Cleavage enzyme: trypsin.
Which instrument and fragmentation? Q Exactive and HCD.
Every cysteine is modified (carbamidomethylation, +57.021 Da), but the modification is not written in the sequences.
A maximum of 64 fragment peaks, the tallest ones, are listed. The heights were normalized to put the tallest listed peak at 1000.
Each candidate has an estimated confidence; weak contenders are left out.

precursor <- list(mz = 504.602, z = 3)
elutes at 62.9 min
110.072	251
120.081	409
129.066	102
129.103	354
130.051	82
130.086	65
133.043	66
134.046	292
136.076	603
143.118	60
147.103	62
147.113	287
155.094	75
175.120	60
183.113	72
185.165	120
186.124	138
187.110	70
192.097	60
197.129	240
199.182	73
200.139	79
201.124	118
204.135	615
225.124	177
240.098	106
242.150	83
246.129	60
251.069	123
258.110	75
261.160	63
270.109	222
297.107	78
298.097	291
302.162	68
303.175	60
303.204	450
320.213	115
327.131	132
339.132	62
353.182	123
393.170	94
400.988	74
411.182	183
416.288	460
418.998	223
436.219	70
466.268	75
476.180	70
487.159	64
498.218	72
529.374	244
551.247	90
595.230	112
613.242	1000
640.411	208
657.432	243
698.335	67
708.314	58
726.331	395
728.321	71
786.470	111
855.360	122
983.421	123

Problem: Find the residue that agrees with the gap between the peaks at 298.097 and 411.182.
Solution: The interval measures 113.085 and matches leucine or isoleucine (L/I), residue mass 113.084.

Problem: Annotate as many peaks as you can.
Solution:
mz,ion
110.07,imm(H)
129.10,y1-H2O
130.09,y1-NH3
133.04,imm(C(cam))
147.11,y1
183.11,internal LS-H2O
186.12,y2-H2O
187.11,y2-NH3
201.12,internal LS
204.14,y2
240.10,internal EQ-H2O
242.15,internal QI
258.11,internal EQ
298.10,b2
303.20,y3
393.17,b3-H2O
411.18,b3
416.29,y4
476.18,internal CLSD
498.22,b4
529.37,y5
595.23,b5-H2O
613.24,b5
640.41,y6-NH3
657.43,y6
698.34,a6
708.31,b6-H2O
726.33,b6
786.47,y7
855.36,b7
983.42,b8

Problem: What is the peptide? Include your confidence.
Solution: HCLSDLEQILVGK
Confidence: 0.99